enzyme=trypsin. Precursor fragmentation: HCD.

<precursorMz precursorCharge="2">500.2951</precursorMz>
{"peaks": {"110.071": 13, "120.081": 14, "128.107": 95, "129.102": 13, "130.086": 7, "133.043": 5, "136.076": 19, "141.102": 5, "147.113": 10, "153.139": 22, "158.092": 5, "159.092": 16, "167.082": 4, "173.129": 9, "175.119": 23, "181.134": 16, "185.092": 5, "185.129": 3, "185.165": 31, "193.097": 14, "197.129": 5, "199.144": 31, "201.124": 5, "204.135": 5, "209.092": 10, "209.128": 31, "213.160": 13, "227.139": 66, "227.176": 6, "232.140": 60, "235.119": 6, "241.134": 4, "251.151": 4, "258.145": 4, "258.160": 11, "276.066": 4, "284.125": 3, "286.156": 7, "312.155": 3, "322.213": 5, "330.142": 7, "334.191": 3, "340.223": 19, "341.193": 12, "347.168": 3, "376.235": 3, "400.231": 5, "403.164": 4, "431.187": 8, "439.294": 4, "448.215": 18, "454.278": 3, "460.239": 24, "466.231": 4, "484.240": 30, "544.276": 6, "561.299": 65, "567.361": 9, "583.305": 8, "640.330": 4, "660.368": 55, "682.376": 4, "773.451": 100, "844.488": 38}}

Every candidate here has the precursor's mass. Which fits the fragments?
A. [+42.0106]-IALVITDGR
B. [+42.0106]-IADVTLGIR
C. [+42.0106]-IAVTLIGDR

Select A ([+42.0106]-IALVITDGR). Number of matched b and y ions: 11 for A, 4 for B and 5 for C.

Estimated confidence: firm, 99%
Peak annotations: 128.107 (a1), 158.092 (y1-NH3), 175.119 (y1), 185.129 (internal AL), 185.165 (internal LV-CO), 199.144 (a2), 209.128 (b2-H2O), 213.160 (internal LV), 227.139 (b2), 232.140 (y2), 322.213 (b3-H2O), 330.142 (y3-NH3), 340.223 (b3), 347.168 (y3), 431.187 (y4-NH3), 439.294 (b4), 448.215 (y4), 544.276 (y5-NH3), 561.299 (y5), 660.368 (y6), 773.451 (y7), 844.488 (y8)